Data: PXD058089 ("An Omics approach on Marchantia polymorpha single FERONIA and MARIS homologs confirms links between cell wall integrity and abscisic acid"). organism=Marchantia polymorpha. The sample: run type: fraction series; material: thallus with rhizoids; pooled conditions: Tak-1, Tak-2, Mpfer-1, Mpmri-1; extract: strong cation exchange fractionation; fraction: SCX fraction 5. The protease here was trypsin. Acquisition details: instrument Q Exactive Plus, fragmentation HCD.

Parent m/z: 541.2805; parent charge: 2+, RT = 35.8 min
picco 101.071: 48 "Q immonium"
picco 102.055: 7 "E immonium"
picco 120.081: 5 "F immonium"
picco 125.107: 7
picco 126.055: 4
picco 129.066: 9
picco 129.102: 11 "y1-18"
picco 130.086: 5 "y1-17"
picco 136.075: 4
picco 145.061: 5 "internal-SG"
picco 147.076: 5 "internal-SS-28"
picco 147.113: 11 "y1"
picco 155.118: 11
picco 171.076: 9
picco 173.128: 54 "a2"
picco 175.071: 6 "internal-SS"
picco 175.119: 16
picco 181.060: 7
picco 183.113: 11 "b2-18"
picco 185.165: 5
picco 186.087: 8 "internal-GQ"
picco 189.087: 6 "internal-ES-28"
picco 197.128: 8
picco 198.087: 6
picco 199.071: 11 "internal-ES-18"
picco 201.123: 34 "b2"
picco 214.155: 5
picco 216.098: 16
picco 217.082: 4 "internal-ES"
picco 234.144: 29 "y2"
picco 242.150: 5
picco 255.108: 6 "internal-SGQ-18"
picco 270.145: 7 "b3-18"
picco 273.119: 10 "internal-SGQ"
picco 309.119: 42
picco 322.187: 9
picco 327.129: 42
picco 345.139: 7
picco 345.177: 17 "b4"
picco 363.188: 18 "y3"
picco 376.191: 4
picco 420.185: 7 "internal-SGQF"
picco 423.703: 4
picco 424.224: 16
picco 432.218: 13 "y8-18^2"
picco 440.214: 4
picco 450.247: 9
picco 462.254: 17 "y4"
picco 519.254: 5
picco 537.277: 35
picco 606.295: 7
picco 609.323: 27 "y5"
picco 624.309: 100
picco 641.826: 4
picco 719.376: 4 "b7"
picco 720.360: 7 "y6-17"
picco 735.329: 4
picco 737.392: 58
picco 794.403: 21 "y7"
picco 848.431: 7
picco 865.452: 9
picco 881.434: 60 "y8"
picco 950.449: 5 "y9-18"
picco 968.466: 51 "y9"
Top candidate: LSSGQFVESK (0.99)
Molecular formula: C47H76N12O17
Monoisotopic mass: 1080.5451 Da
Precursor error: +1.2 ppm
Matched intensity: 53%